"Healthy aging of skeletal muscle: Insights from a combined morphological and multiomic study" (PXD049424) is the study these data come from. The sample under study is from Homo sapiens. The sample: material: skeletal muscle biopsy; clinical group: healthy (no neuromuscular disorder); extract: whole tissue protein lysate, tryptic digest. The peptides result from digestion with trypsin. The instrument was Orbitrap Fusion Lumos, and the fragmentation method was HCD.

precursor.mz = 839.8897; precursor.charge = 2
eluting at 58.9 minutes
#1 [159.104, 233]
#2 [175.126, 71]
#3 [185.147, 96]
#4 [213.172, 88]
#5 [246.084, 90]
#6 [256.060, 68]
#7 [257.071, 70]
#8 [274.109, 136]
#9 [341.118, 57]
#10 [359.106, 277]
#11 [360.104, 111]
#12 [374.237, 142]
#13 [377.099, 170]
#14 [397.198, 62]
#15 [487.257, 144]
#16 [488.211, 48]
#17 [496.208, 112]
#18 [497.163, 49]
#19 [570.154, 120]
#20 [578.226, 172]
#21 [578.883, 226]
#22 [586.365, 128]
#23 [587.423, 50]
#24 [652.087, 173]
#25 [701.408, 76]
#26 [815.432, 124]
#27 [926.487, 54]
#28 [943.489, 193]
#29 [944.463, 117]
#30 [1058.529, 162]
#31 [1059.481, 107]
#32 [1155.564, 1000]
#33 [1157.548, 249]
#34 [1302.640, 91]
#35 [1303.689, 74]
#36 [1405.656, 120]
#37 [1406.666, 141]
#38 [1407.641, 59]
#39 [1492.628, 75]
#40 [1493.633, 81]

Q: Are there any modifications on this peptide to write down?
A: None.

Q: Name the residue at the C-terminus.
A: Arginine (R)

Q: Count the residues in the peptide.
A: 14 residues.

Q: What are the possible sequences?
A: WSCFPDQNDVIQAR
ID confidence: almost certain
Other contenders: none in contention

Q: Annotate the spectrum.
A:
1155.564: y10
359.106: b3-H2O
943.489: y8
1058.529: y9
1406.666: y12 isotope
274.109: b2
586.365: y5
815.432: y7
1405.656: y12
360.104: b3-H2O isotope
1302.640: y11
1493.633: y13 isotope
701.408: y6
1492.628: y13
926.487: y8-NH3
488.211: int(FPDQ)

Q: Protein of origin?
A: Nebulin (NEB, P20929), residues 4575 to 4588.